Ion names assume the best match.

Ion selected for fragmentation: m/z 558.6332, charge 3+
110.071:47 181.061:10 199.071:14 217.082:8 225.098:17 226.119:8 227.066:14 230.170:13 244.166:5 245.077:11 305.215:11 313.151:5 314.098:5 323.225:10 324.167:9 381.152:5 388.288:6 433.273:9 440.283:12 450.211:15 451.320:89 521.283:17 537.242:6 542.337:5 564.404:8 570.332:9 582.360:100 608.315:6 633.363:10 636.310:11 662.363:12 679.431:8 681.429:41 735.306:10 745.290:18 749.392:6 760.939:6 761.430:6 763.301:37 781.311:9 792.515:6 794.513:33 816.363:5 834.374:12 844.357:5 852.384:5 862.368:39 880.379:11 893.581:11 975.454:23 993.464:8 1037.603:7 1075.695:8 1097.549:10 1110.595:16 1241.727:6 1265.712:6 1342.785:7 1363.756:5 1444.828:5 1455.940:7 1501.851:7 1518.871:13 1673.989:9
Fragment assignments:
451.320: y1
582.360: y2
681.429: y3
794.513: y4
893.581: y5
1342.785: y9
245.077: b2
781.311: b7
880.379: b8
993.464: b9
227.066: b2-H2O
314.098: b3-H2O
763.301: b7-H2O
862.368: b8-H2O
975.454: b9-H2O
217.082: a2
852.384: a8
225.098: SH internal
226.119: PQ internal
313.151: SPQ internal
324.167: SHV internal
450.211: PQSH internal
662.363: PQSHVL internal
110.071: H immonium
305.215: whole tag
Candidate: EDSPQSHVLVMK(tmtpro)
Assignment confidence: near certain
Close rivals: nothing close
Mods: a TMTpro tag on K12 | Formula: C66[13C]7H121N17[15N]2O23S | Theoretical neutral mass: 1672.8779 Da | Matched intensity: 63% | Cleavages seen: 7 of 11 | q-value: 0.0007 | Source protein: Sodium/potassium-transporting ATPase subunit alpha-2 (Atp1a2, P06686) | Taxon: Rattus norvegicus | Residues the ladder does not order: E1-D2, P4-H7

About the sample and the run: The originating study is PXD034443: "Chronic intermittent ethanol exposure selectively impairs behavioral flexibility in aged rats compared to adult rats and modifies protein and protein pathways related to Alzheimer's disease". The biological material was derived from Rattus norvegicus. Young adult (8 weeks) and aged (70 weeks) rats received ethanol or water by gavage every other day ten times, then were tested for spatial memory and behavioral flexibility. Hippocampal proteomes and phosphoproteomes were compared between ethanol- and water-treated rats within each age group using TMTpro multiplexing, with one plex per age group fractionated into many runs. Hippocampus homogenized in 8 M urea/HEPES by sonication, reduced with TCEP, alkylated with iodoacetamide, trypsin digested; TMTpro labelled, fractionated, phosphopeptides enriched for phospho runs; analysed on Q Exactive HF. Sample conditions: material: hippocampus; time: young adult (8 weeks old at start); tmt mix: ethanol gavage and water gavage rats; fraction: 17. For digestion, trypsin was used. The instrument was Q Exactive HF.